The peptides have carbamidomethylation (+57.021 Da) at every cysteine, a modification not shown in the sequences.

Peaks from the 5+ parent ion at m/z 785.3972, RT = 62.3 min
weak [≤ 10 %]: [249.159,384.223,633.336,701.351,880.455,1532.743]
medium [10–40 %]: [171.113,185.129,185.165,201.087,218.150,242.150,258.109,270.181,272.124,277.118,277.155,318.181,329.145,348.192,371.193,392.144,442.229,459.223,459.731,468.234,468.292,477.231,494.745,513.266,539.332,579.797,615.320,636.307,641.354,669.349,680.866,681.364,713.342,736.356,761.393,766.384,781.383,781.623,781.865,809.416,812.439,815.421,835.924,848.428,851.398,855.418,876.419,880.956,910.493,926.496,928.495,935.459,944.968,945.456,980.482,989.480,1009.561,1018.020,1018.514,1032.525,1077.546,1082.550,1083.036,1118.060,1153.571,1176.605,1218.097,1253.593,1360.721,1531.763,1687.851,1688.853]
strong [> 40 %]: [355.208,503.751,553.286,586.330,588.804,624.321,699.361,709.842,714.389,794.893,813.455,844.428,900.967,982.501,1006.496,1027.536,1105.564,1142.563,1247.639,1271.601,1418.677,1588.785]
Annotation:
  218.150 y2
  355.208 y3
  468.292 y4
  539.332 y5
  699.361 y6
  812.439 y7
  926.496 y8
  1027.536 y9
  1142.563 y10
  1271.601 y11
  636.307 y11++
  1418.677 y12
  709.842 y12++
  1531.763 y13
  766.384 y13++
  1588.785 y14
  794.893 y14++
  1687.851 y15
  844.428 y15++
  900.967 y16++
  982.501 y17++
  1018.020 y18++
  1082.550 y19++
  1118.060 y20++
  1153.571 y21++
  1218.097 y22++
  633.336 b5
  761.393 b6
  848.428 b7
  935.459 b8
  468.234 b8++
  1006.496 b9
  503.751 b9++
  1105.564 b10
  553.286 b10++
  1176.605 b11
  588.804 b11++
  1247.639 b12
  624.321 b12++
  1360.721 b13
  680.866 b13++
  809.416 b15++
  1688.853 b16
  880.455 b17++
  944.968 b18++
  1253.593 y11-H2O
  615.320 b5-H2O
  459.223 b8-H2O++
  494.745 b9-H2O++
  579.797 b11-H2O++
  835.924 b16-H2O++
  171.113 int. AV
  185.129 int. AL
  201.087 int. EA
  242.150 int. LQ
  249.159 int. YL-CO
  258.109 int. QE
  270.181 int. LVG
  272.124 int. EAA
  277.118 int. FE
  277.155 int. YL
  318.181 int. GLF
  329.145 int. QEA
  348.192 int. AYL
  371.193 int. LQE
  384.223 int. AALQ
  392.144 int. FED
  442.229 int. ALQE
  477.231 int. EAYL
  681.364 b13++ M+1
  880.956 b17++ M+1
  1018.514 y18++ M+1
What it could be:
1) TDLRFQSSAVAALQEAAEAYLVGLFEDTNLCAIHAK, probability 0.99
Chemical formula: C173H272N46O56S
Theoretical neutral mass: 3921.9571 Da
Mass error: -1.9 ppm

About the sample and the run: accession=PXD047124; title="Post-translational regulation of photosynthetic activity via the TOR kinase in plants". Taxon: Nicotiana benthamiana. The peptides result from digestion with trypsin. For these measurements the instrument was Q Exactive and fragmentation was done by HCD.